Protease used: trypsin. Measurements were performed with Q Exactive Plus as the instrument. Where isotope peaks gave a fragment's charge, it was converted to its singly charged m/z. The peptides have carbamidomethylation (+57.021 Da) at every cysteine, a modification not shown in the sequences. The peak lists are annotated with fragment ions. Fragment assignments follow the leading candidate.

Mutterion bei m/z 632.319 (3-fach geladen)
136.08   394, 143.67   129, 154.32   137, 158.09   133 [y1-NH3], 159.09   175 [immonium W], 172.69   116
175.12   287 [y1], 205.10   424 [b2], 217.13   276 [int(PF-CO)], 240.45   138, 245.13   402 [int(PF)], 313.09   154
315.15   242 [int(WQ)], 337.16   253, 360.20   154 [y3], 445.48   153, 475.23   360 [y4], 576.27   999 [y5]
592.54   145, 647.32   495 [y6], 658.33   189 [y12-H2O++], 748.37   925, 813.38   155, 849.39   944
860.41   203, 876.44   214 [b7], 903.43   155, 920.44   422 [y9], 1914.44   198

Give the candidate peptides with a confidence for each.
FGLPFWQVATTATDANR
Confidence: 0.99